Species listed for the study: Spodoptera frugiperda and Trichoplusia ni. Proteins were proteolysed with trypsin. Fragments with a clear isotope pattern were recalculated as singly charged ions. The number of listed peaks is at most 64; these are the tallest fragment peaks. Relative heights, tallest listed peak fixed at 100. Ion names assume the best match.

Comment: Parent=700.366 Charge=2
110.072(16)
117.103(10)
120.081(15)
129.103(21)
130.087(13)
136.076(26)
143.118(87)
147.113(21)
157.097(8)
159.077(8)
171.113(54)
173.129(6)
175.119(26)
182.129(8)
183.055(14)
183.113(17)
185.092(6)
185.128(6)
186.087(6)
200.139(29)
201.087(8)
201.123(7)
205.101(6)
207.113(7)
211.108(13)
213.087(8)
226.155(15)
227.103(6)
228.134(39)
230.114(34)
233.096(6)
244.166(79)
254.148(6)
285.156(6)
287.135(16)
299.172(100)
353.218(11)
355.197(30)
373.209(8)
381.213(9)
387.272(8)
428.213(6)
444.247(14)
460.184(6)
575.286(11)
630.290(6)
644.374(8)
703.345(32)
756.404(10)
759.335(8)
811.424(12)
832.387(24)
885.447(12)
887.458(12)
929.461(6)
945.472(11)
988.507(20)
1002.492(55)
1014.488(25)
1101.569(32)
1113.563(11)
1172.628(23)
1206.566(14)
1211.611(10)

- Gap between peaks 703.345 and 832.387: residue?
  Delta = 129.042; match: glutamate (E) (residue mass 129.043).

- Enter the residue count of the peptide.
  It has 14 residues.

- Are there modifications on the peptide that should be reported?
  Modifications to report: none.

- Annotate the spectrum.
  147.113 y1; 244.166 y2; 373.209 y3; 444.247 y4; 575.286 y5; 703.345 y7; 832.387 y8; 945.472 y9; 1002.492 y10; 1101.569 y11; 171.113 b2; 299.172 b3; 129.103 y1-18; 130.087 y1-17; 226.155 y2-18; 355.197 y3-18; 1211.611 y12-18; 381.213 b4-17; 143.118 a2; 157.097 int(VG); 200.139 int(QV-28); 201.087 int(AE); 227.103 int(EP); 228.134 int(QV); 285.156 int(QVG)

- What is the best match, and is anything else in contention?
  GIQVGLEGAMAEPK, 99%

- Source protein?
  Clavesin-1-like (LOC118273547, A0A9R0DAU9, Spodoptera frugiperda), residues 158 to 171; number of other genes with the same peptide: 1.

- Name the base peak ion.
  The peak at m/z 299.172 belongs to b3, i.e. the first 3 residues (GIQ), charge 1+.

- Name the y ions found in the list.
  y1, y2, y3, y4, y5, y7, y8, y9, y10 and y11.

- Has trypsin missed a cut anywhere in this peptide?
  No missed sites.